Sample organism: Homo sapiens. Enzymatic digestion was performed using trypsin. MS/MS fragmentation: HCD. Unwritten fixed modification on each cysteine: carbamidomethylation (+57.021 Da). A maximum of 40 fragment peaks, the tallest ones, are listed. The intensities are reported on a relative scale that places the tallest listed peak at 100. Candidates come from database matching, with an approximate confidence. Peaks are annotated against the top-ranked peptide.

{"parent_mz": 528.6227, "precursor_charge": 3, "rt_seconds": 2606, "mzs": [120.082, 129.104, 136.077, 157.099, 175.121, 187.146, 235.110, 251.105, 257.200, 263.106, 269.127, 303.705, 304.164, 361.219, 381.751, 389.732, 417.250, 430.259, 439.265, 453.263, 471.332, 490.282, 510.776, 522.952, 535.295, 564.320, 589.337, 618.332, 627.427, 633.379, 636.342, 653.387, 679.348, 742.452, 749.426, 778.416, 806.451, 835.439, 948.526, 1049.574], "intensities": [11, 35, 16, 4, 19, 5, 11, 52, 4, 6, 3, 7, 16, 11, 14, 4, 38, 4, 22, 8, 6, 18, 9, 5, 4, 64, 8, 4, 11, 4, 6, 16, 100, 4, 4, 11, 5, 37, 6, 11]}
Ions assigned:
m/z 120.082: imm F
m/z 129.104: int. GV-CO
m/z 136.077: imm Y
m/z 157.099: int. GV
m/z 175.121: y1
m/z 235.110: int. DF-CO
m/z 251.105: a2
m/z 257.200: int. KK
m/z 263.106: int. DF
m/z 304.164: y2
m/z 417.250: y3
m/z 453.263: b8++
m/z 471.332: int. KKTI
m/z 490.282: y12+++
m/z 510.776: b9++
m/z 522.952: prec-NH3+++
m/z 535.295: b4
m/z 564.320: y4
m/z 589.337: y10++
m/z 618.332: b5-H2O
m/z 636.342: b5
m/z 653.387: y11++
m/z 679.348: y5
m/z 749.426: b6
m/z 778.416: y6
m/z 806.451: b7
m/z 835.439: y7
m/z 948.526: y8
m/z 1049.574: y9
Proposed peptide: DYKKTIGVDFLER (prob. 99%)
Mods: none
Elemental formula: C72H114N18O22
Calculated monoisotopic mass: 1582.8355 Da
Precursor error: +6.8 ppm
Matched intensity: 85%
Protein match: Ras-related protein Rab-23 (RAB23, Q9ULC3)
Position in protein: 37-49
Species: Homo sapiens